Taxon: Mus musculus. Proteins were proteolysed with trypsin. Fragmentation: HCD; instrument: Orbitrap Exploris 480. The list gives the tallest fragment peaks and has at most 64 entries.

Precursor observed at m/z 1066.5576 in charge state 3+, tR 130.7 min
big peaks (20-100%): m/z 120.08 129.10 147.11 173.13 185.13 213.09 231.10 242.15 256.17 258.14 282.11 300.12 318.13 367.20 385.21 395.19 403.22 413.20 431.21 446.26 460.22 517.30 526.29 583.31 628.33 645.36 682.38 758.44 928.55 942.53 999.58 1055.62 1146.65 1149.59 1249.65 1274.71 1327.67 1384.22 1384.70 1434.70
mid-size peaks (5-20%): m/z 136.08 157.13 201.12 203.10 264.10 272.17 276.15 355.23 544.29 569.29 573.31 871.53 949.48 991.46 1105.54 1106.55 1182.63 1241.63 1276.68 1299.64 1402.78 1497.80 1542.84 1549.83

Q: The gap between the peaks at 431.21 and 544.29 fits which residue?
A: Here the gap is 113.08, a match for leucine or isoleucine (L/I) with its residue mass of 113.08.

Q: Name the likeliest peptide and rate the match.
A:
1. ETSIIGVSLSSSTKEEFQQFAGLLQAGIEK: 99%

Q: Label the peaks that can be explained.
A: 147.11 -> y1, 276.15 -> y2, 446.26 -> y4, 517.30 -> y5, 645.36 -> y6, 758.44 -> y7, 871.53 -> y8, 928.55 -> y9, 999.58 -> y10, 1146.65 -> y11, 1274.71 -> y12, 1402.78 -> y13, 1549.83 -> y14, 1149.59 -> y21^2, 1249.65 -> y23^2, 1327.67 -> y25^2, 1384.22 -> y26^2, 231.10 -> b2, 318.13 -> b3, 431.21 -> b4, 544.29 -> b5, 129.10 -> y1-H2O, 258.14 -> y2-H2O, 628.33 -> y6-NH3, 213.09 -> b2-H2O, 300.12 -> b3-H2O, 413.20 -> b4-H2O, 526.29 -> b5-H2O, 583.31 -> b6-H2O, 682.38 -> b7-H2O, 203.10 -> a2, 403.22 -> a4, 173.13 -> internal-SI-CO, 201.12 -> internal-SI, 242.15 -> internal-LQ, 120.08 -> imm F

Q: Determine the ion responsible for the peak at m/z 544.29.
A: m/z 544.29 is due to b5, that is, the first 5 residues (ETSII), charge 1+.

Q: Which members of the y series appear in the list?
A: y1, y2, y4, y5, y6, y7, y8, y9, y10, y11, y12, y13, y14, y21, y23, y25 and y26.

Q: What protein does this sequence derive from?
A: Quinone oxidoreductase (Cryz, P47199), residues 265 to 294.